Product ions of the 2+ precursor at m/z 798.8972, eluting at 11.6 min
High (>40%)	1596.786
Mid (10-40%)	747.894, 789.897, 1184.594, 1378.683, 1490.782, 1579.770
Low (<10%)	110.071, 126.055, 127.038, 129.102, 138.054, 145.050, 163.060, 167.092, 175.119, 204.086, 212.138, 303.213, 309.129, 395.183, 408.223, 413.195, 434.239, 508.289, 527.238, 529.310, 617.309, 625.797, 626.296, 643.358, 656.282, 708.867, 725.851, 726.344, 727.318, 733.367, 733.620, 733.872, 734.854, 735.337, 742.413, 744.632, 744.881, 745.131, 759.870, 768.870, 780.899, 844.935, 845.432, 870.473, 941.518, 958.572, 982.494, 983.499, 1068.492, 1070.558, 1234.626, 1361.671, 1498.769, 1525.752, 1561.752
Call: AFH[Carbamidomethyl]NEAQVNPERK
Certainty: probable, 90%
Modifications: carbamidomethylation on H3; Molecular formula: C68H105N23O22; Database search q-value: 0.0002; Organism: Homo sapiens; Order not fixed by the main ion series: P10-E11
Peak labels: 110.071 is imm(H), 129.102 is y1-H2O, 303.213 is y2, 395.183 is b3-H2O, 413.195 is b3, 527.238 is b4, 529.310 is y4, 643.358 is y5, 656.282 is b5, 725.851 is b12 2+, 727.318 is b6, 742.413 is y6, 789.897 is prec-H2O 2+, 870.473 is y7, 941.518 is y8, 1068.492 is b9, 1070.558 is y9, 1184.594 is y10, 1361.671 is y11-NH3, 1378.683 is y11, 1525.752 is y12, 1596.786 is prec

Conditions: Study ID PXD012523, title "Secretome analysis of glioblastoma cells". The sample originates from Homo sapiens. The sample: strain: LN308 glioblastoma cell line; material: conditioned medium (secretome); medium: serum-free DMEM; extract: ethanol-precipitated proteins, tryptic digest. The proteins underwent trypsin digestion. The experiment used Q Exactive as its mass spectrometer.